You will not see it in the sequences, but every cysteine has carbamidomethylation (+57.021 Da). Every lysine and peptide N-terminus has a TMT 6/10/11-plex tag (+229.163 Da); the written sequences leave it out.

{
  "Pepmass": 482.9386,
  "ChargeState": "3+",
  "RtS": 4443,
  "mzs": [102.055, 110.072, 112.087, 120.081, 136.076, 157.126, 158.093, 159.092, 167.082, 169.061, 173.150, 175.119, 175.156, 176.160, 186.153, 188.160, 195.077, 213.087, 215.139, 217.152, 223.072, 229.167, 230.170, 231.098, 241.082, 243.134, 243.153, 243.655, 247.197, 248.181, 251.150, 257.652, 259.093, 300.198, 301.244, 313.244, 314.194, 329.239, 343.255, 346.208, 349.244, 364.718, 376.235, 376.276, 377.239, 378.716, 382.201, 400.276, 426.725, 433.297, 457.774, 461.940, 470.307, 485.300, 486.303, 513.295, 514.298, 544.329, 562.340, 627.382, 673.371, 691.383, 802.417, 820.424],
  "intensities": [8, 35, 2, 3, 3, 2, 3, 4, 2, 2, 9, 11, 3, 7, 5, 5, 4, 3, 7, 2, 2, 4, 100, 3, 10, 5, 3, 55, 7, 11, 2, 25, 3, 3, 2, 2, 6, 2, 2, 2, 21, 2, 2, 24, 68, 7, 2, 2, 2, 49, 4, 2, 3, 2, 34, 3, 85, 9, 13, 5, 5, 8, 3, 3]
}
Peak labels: 376.276 = y1 +K; 433.297 = y2 +G; 217.152 = y2^2; 562.340 = y3 +E; 691.383 = y4 +E; 820.424 = y5 +E; 377.239 = b1 +F; 514.298 = b2 +H; 257.652 = b2^2; 627.382 = b3 +L; 314.194 = b3^2; 378.716 = b4^2 +E; 544.329 = y3-H2O; 673.371 = y4-H2O; 802.417 = y5-H2O; 349.244 = a1; 486.303 = a2; 215.139 = int LE-CO; 231.098 = int EE-CO; 241.082 = int EE-H2O; 243.134 = int LE; 251.150 = int HL; 259.093 = int EE; 102.055 = imm. E; 110.072 = imm. H; 120.081 = imm. F; 230.170 = cleaved tag
Potential peptides: {"FHLEEEGK": "secure"}
Cleavages seen: 7 of 7; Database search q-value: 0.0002; Measured neutral mass: 1445.794 Da

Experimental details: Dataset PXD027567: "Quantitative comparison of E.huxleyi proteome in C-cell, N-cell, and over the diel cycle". Biological source: Emiliania huxleyi. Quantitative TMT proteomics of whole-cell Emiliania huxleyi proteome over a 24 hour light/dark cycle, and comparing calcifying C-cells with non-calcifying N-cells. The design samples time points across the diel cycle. Enzyme: trypsin. For these measurements the instrument was Q Exactive HF and fragmentation was done by HCD.